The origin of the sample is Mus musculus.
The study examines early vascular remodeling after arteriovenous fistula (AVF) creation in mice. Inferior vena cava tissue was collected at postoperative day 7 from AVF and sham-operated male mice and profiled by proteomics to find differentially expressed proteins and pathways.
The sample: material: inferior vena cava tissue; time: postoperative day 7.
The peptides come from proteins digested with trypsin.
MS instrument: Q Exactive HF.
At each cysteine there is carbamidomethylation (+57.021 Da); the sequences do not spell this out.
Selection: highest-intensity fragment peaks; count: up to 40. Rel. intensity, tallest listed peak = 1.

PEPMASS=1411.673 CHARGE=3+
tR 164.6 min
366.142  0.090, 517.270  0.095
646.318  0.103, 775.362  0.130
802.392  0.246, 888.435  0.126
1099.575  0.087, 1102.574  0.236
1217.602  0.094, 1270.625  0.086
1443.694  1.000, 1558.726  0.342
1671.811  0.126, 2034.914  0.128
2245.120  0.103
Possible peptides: {"EVSEFQEEGMNAINLPLSPISFELDPEDTLLEENEVR": "probable, 90%"}
Modifications: none
Calculated mass: 4231.9995 Da
Matched intensity: 79%
Protein match: Alpha-parvin (Parva, Q9EPC1)
Observed mass: 4231.997 Da
Stretches of unproven order: E1-S18, P19-E23, P26-E27, T29-L30, N34-R37
Interpreted peaks: [(1443.694, "y12"), (1558.726, "y13"), (1102.574, "y9"), (775.362, "y6"), (888.435, "y7"), (1671.811, "y14"), (646.318, "y5"), (2245.120, "y19"), (517.270, "y4"), (1217.602, "y10")]